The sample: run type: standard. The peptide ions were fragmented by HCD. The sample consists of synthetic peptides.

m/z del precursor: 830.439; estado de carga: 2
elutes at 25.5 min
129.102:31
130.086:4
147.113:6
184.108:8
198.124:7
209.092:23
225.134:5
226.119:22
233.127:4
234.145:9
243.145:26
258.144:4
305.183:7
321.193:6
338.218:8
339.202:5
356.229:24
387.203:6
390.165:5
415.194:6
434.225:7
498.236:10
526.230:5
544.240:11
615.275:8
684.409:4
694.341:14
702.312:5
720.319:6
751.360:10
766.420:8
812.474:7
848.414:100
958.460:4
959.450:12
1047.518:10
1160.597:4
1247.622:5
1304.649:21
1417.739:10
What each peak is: y1-18 = 129.102, y1-17 = 130.086, y1 = 147.113, b2-18 = 225.134, b2-17 = 226.119, y2 = 234.145, b2 = 243.145, internal IGS = 258.144, y3 = 305.183, b3-18 = 338.218, b3-17 = 339.202, b3 = 356.229, internal PYE = 390.165, y4 = 434.225, internal PGPYE = 544.240, internal PGPYEA = 615.275, b7 = 684.409, y6 = 694.341, y7 = 751.360, y8 = 848.414, y9-18 = 958.460, y9-17 = 959.450, y10 = 1047.518, y11 = 1160.597, y12 = 1247.622, y13 = 1304.649, y14 = 1417.739
Best candidate: NKIGSLAQPGPYEASK, 99%
Modified residues: none
Explained intensity: 79%
Bonds covered: 13 of 15